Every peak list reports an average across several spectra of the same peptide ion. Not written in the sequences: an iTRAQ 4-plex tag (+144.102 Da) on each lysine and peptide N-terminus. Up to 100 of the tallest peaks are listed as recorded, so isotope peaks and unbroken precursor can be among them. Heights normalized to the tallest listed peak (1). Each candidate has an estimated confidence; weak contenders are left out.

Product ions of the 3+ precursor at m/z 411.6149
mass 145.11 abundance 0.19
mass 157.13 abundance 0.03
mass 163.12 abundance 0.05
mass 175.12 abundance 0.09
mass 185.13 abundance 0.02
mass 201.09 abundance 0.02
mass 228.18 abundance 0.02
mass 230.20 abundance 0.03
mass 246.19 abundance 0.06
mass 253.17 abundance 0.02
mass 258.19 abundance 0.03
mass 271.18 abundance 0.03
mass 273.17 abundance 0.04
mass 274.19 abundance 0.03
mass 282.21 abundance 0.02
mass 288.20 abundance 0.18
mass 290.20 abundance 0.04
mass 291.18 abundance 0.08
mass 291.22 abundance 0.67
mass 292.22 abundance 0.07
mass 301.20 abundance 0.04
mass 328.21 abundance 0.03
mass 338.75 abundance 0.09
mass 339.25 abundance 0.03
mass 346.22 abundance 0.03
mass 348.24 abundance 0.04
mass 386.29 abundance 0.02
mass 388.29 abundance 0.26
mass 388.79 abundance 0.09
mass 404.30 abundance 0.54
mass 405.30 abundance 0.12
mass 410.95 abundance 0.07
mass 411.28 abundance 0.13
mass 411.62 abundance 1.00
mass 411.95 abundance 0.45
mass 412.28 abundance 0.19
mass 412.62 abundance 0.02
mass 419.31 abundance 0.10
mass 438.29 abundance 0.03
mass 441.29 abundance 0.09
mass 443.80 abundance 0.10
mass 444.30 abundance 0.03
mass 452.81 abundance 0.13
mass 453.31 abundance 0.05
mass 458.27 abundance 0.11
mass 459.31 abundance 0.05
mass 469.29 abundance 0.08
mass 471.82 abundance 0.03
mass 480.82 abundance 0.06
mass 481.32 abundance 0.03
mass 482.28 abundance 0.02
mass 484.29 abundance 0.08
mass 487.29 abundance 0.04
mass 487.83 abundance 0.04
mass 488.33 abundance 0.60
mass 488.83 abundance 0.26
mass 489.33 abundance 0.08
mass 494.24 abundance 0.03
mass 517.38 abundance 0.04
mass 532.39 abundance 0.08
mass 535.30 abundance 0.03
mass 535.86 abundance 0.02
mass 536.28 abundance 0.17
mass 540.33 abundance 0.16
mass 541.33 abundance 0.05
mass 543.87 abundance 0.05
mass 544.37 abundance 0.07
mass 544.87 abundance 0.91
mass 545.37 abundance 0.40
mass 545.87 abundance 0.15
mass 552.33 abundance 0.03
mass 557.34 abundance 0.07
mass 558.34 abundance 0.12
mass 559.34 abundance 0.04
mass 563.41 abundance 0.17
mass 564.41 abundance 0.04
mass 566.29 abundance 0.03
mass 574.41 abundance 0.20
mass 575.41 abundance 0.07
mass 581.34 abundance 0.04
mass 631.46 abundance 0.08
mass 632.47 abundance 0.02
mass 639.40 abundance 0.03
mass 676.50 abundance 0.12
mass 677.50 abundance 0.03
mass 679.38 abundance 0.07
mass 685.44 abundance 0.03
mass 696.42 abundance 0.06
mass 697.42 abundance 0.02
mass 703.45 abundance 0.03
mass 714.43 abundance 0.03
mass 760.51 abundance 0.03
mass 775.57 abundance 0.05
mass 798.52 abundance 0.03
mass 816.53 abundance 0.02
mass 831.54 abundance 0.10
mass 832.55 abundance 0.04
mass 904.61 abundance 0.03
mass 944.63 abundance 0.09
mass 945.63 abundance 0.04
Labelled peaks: 291.22 y1 +K, 563.41 y2 +K, 282.21 y2++, 676.50 y3 +L, 338.75 y3++, 775.57 y4 +V, 388.29 y4++, 904.61 y5 +E, 452.81 y5++, 488.33 y6++ +A, 258.19 b1 +L, 458.27 b3 +AE, 557.34 b4 +V, 471.82 b6++ +LK, 274.19 y1-NH3, 443.80 y5-H2O++, 230.20 a1, 411.62 p+++, 145.11 cleaved tag, 292.22 y1 iso1, 339.25 y3++ iso1, 388.79 y4++ iso1, 411.95 p+++ iso1, 412.28 p+++ iso2, 412.62 p+++ iso3, 444.30 y5-H2O++ iso1, 453.31 y5++ iso1, 488.83 y6++ iso1, 489.33 y6++ iso2, 564.41 y2 iso1, 677.50 y3 iso1
Sequence: LAEVLKK, 0.99
Theoretical neutral mass: 1231.8229 Da
Explained intensity: 47%
Cleavages seen: 6 of 6
Order taken from the database: none

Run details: The sample was taken from Plasmodium falciparum. Fragmentation was carried out by HCD.